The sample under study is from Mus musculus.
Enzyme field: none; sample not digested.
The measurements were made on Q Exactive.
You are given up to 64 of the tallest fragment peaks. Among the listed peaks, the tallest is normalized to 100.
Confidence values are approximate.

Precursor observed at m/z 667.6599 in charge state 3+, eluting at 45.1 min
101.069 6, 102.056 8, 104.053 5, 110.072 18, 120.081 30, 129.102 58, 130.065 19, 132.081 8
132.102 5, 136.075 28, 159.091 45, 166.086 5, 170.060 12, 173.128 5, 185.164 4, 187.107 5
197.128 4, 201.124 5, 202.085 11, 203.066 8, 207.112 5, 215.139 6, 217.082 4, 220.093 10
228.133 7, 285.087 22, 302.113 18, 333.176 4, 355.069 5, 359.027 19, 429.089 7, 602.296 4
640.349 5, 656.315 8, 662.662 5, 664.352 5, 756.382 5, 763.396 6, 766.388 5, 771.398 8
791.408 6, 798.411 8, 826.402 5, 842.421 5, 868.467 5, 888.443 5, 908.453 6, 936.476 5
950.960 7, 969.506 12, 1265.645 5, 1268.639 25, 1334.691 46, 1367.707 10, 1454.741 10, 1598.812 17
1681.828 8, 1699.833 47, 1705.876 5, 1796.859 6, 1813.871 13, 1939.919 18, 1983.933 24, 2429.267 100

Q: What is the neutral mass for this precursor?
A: Take the m/z, subtract 1.00728, multiply what remains by 3, and you get 1999.958 Da.

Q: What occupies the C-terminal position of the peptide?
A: S, serine.

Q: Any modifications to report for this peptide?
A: No, nothing to report.

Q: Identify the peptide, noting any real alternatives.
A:
- WDTGSSVGEITGHNKVINS (near certain, 99%)

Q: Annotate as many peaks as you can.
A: y2 220.093, y3 333.176, y8 868.467, y9 969.506, y12 1268.639, y13 1367.707, y14 1454.741, y15^2 771.398, y16 1598.812, y17 1699.833, b2 302.113, y2-H2O 202.085, y2-NH3 203.066, y16-NH3^2 791.408, y17-H2O 1681.828, y18-H2O 1796.859, immonium E 102.056, immonium H 110.072, immonium W 159.091